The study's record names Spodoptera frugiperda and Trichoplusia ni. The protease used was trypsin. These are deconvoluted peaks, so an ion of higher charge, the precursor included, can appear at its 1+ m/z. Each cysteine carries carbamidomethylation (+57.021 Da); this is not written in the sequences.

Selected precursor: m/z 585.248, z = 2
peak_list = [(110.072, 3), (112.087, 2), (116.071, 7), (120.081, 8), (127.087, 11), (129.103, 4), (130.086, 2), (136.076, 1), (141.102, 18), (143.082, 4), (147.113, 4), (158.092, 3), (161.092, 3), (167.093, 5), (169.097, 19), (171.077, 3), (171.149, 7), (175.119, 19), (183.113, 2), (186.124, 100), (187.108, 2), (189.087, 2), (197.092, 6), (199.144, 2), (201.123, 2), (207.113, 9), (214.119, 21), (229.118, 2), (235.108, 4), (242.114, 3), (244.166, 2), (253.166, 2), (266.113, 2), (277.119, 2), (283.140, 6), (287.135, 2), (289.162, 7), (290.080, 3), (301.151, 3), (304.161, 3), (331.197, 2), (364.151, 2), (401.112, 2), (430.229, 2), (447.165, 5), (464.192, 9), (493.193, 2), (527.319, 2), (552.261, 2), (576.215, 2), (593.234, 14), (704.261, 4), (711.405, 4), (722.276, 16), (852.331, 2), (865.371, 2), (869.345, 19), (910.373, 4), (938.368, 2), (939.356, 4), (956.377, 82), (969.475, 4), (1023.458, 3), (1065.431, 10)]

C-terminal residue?
Arginine [R].

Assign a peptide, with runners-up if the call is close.
NVSFEECER [very strong, 99%]

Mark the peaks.
112.087 (imm(R-NH3)), 120.081 (imm(F)), 158.092 (y(1)-NH3), 169.097 (internal VS-H2O), 175.119 (y(1)), 186.124 (a(2)), 187.108 (internal VS), 197.092 (b(2)-NH3), 207.113 (internal SF-CO), 214.119 (b(2)), 235.108 (internal SF), 277.119 (internal FE), 283.140 (b(3)-H2O), 287.135 (y(2)-NH3), 290.080 (internal EC), 301.151 (b(3)), 304.161 (y(2)), 364.151 (internal SFE), 447.165 (y(3)-NH3), 464.192 (y(3)), 493.193 (internal SFEE), 593.234 (y(4)), 704.261 (y(5)-H2O), 722.276 (y(5)), 869.345 (y(6)), 938.368 (y(7)-H2O), 939.356 (y(7)-NH3), 956.377 (y(7))

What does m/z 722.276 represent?
That peak, m/z 722.276, is y(5): the last 5 residues (EECER), charge 1+.

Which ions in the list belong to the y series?
y1, y2, y3, y4, y5, y6 and y7.

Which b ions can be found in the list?
b2 and b3.

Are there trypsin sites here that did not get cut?
No site was missed.